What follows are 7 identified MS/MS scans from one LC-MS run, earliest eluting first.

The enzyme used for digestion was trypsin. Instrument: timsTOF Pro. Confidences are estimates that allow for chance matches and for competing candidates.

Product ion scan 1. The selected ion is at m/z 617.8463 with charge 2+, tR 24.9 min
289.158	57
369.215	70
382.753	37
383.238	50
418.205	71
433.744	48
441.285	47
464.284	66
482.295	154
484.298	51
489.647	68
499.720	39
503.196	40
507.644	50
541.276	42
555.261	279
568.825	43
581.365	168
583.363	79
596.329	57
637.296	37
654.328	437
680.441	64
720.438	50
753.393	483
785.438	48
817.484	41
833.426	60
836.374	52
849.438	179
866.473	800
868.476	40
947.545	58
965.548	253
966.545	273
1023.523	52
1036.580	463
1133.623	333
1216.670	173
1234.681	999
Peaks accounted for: y2 (289.158), b4 (369.215), y3 (418.205), y7²⁺ (433.744), b5-H2O (464.284), b5 (482.295), y4 (555.261), b6 (581.365), y5-NH3 (637.296), y5 (654.328), b7 (680.441), y6 (753.393), b8 (817.484), y7 (866.473), y8-H2O (947.545), y8 (965.548), y8 M+1 (966.545), y9 (1036.580), y10 (1133.623), parent (1234.681)
Suggested sequence: TPAVLVVHENR [99%]
Stretches of unproven order: N10-R11

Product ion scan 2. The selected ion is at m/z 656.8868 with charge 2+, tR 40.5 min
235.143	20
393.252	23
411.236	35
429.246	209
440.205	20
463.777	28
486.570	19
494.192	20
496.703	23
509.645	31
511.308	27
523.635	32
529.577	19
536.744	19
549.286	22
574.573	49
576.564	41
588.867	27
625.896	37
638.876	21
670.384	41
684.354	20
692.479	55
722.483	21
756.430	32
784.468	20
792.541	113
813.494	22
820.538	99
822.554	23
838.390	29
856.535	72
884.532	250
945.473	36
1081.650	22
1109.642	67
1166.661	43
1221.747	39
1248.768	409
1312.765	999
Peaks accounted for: y5 (429.246), y8 (670.384), b6-CH4SO (692.479), b7 (813.494), b8-CH4SO (820.538), a8 (856.535), b8 (884.532), a11 (1081.650), b11 (1109.642), b12 (1166.661), parent (1312.765)
Suggested sequence: M[+15.9949]RIILLGAPGAGK [90%]
Stretches of unproven order: M1-L5, L6-G7, P9-A11

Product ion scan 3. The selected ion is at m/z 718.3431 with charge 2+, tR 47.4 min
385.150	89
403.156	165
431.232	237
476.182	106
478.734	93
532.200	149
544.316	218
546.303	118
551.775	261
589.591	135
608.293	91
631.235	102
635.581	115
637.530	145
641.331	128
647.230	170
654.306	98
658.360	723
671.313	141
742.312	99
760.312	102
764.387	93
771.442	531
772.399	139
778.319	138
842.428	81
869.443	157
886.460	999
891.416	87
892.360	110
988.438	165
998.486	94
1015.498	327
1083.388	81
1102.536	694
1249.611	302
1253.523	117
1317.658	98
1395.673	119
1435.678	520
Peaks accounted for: b4-H2O (403.156), y3 (431.232), b5-H2O (532.200), y4 (544.316), y9²⁺ (551.775), y5-NH3 (641.331), b6-H2O (647.230), y5 (658.360), b7-H2O (760.312), y6 (771.442), b7 (778.319), y7-NH3 (869.443), y7 (886.460), b8 (892.360), y8-NH3 (998.486), y8 (1015.498), y9 (1102.536), y10 (1249.611), parent (1435.678)
Suggested sequence: EGFSEDLNLQQR [99%]
Stretches of unproven order: E1-G2, Q10-R12

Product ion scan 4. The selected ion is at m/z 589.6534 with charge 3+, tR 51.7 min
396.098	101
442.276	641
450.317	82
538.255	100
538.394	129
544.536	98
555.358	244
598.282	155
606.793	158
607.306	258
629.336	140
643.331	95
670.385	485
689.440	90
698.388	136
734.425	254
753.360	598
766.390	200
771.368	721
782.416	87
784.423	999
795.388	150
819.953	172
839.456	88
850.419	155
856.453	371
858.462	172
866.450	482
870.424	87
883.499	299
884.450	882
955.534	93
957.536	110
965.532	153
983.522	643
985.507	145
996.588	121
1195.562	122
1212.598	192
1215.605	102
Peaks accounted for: y4 (442.276), y5 (555.358), b11-NH3²⁺ (598.282), b11²⁺ (606.793), y6 (670.385), b7-H2O (753.360), b7 (771.368), y7 (784.423), b8-H2O (866.450), y8 (883.499), b8 (884.450), b9-H2O (965.532), b9 (983.522), y9 (996.588), b11-NH3 (1195.562), b11 (1212.598)
Suggested sequence: EGNVRSQIVNDLPLGR [90%]
Stretches of unproven order: E1-Q7, P13-R16

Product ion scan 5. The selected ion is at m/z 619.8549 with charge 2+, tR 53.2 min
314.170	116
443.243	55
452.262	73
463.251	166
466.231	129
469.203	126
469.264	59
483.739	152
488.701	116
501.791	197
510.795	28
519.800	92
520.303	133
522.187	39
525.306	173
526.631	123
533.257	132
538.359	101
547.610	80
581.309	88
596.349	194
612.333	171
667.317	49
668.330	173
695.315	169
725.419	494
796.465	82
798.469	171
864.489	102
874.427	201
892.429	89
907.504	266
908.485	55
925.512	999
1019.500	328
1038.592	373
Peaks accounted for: int. IEA (314.170), b4 (443.243), y9²⁺ (463.251), y10-H2O²⁺ (510.795), y10²⁺ (519.800), y5 (525.306), y6 (612.333), y7 (725.419), y8 (796.465), y9-H2O (907.504), y9-NH3 (908.485), y9 (925.512), y10 (1038.592)
Suggested sequence: SLIEAISHAGIK [90%]
Stretches of unproven order: S1-L2, H8-K12

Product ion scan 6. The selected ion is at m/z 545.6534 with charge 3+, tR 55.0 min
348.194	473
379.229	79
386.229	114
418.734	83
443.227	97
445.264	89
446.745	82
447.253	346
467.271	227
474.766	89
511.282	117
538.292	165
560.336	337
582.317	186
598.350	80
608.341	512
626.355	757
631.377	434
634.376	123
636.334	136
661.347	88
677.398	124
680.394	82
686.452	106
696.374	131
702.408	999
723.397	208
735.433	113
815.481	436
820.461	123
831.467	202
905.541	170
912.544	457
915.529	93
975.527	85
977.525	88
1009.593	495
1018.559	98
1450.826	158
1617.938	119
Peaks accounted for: y4 (348.194), int. PPLA (379.229), y5 (447.253), b9²⁺ (467.271), y6 (560.336), a6 (598.350), b6-H2O (608.341), b6 (626.355), y7 (631.377), y8 (702.408), b7 (723.397), y9 (815.481), b8 (820.461), y10 (912.544), b9-H2O (915.529), y11 (1009.593), y15 (1450.826)
Suggested sequence: ALDKPTPPLAAIVGGSK [99%]
Stretches of unproven order: A1-L2, D3-T6, G14-K17

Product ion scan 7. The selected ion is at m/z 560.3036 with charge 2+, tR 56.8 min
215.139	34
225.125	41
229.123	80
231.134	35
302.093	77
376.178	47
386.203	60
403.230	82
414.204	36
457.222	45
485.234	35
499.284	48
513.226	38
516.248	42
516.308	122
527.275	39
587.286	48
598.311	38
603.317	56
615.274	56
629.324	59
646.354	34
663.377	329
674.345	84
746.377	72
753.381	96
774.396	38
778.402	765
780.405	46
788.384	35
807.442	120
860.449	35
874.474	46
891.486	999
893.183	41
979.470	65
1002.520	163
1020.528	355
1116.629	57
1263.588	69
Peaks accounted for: y4-NH3 (386.203), y4 (403.230), b4 (457.222), y5-NH3 (499.284), y5 (516.308), y6-NH3 (646.354), y6 (663.377), y7 (778.402), y8 (891.486), y9-H2O (1002.520), y9 (1020.528)
Suggested sequence: VEIDFINAAK [99%]
Stretches of unproven order: N7-K10